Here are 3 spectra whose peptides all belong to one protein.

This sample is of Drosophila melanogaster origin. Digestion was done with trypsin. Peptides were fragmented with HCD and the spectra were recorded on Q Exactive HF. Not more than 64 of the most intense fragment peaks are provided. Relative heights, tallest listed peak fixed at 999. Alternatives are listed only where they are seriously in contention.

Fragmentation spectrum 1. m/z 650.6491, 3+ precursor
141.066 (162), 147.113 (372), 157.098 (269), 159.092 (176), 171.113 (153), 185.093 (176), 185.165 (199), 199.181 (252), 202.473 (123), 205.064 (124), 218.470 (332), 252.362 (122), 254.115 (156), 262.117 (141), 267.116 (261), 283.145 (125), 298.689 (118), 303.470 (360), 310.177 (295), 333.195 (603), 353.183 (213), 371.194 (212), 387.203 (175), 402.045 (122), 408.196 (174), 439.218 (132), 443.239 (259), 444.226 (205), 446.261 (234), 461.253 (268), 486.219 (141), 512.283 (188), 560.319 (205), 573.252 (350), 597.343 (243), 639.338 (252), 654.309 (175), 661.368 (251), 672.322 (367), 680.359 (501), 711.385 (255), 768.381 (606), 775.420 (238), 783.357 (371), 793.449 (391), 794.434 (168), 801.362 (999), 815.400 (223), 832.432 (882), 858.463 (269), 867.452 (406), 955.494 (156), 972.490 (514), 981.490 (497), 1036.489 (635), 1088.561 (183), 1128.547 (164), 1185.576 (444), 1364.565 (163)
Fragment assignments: 147.113: y1, 333.195: y2, 461.253: y3, 560.319: y4, 661.368: y5, 775.420: y6, 832.432: y7, 1036.489: y9, 185.093: b2, 371.194: b4, 573.252: b6, 672.322: b7, 801.362: b8, 443.239: y3-18, 444.226: y3-17, 815.400: y7-17, 972.490: y9-64, 254.115: b3-18, 353.183: b4-18, 654.309: b7-18, 783.357: b8-18, 157.098: a2, 171.113: int(IG), 205.064: int(GM[+15.9949]), 486.219: int(PSVSD), 159.092: imm(W)
ID: SPSVSDVEIGM[+15.9949]GNTVQWK (almost certain)

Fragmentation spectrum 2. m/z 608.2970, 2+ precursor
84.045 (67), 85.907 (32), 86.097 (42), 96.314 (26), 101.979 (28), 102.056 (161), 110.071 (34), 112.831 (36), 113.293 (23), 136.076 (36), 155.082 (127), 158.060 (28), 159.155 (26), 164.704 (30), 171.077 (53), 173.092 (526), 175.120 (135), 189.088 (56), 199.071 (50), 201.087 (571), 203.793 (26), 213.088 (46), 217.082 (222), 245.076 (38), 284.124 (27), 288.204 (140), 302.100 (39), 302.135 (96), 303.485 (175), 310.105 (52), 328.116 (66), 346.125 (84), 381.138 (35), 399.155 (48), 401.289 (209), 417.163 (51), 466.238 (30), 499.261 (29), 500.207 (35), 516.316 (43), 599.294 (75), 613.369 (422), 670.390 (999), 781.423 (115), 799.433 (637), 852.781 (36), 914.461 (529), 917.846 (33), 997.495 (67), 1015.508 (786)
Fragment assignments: 175.120: y1, 288.204: y2, 401.289: y3, 516.316: y4, 613.369: y5, 670.390: y6, 799.433: y7, 914.461: y8, 1015.508: y9, 201.087: b2, 302.135: b3, 417.163: b4, 781.423: y7-18, 997.495: y9-18, 284.124: b3-18, 399.155: b4-18, 173.092: a2, 599.294: prec-18^2, 155.082: int(GP), 189.088: int(TD-28), 199.071: int(TD-18), 213.088: int(PD), 217.082: int(TD), 245.076: int(DE), 302.100: int(DEG), 328.116: int(ETD-18), 346.125: int(ETD), 84.045: imm(E-18), 86.097: imm(L/I), 102.056: imm(E)
ID: AETDEGPDILR (almost certain)

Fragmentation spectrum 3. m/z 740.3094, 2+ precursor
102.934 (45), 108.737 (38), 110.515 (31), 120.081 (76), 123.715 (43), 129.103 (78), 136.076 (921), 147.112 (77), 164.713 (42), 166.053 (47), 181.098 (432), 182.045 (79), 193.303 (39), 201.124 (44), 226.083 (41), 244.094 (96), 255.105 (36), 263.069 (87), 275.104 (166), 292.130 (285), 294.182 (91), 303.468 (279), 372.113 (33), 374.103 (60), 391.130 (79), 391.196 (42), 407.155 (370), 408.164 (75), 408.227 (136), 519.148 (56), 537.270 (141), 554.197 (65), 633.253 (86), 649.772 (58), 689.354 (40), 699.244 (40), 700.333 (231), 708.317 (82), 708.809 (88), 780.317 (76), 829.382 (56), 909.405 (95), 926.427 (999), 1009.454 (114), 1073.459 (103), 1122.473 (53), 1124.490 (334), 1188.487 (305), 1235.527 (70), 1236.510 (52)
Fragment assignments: 147.112: y1, 294.182: y2, 408.227: y3, 537.270: y4, 700.333: y5, 829.382: y6, 926.427: y7, 1073.459: y8, 1188.487: y9, 292.130: b2, 407.155: b3, 554.197: b4, 129.103: y1-18, 391.196: y3-17, 909.405: y7-17, 1124.490: y9-64, 649.772: y10-18^2, 275.104: b2-17, 244.094: int(QD), 263.069: int(DM[+15.9949]), 391.130: int(QDM[+15.9949]), 633.253: int(PEYEN), 780.317: int(PEYENF), 120.081: imm(F), 136.076: imm(Y)
ID: YQDM[+15.9949]PEYENFK (almost certain)

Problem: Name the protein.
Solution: Protein transport protein SEC23 (Sec23, A0A0B4K5Z8).

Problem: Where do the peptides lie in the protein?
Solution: SPSVSDVEIGMGNTVQWK (438-455), AETDEGPDILR (542-552), YQDMPEYENFK (680-690).

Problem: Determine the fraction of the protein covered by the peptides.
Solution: Sequence coverage is 5% (40 of 781 residues).